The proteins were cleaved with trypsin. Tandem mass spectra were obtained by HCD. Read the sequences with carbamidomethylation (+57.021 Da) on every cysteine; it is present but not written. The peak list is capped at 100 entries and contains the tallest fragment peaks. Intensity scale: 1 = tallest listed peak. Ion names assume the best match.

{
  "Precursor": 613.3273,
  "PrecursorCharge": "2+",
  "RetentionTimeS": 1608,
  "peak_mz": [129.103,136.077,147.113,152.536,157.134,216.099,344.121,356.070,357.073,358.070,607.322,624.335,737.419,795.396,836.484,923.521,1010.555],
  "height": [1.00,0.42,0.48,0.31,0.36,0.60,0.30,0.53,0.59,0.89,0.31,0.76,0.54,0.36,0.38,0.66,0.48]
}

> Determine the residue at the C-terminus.
Lysine, i.e. K.

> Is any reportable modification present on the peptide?
No, nothing to report.

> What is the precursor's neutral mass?
1224.640 Da, where the mass equals 2 times (m/z − 1.00728).

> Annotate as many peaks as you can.
129.103 y1-H2O; 624.335 y5; 923.521 y8; 216.099 b2; 737.419 y6; 1010.555 y9; 147.113 y1; 136.077 Y immonium; 836.484 y7

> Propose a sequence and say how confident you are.
TNSSVISNYIK
Confidence: near certain, 99%
Other contenders: none close

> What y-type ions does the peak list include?
y1, y5, y6, y7, y8 and y9.

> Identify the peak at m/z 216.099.
Peak at m/z 216.099, assigned b2: the first 2 residues (TN), charge 1+.

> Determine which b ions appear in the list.
b2.

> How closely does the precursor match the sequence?
The deviation from the calculated m/z of 613.3248 is +4.1 ppm.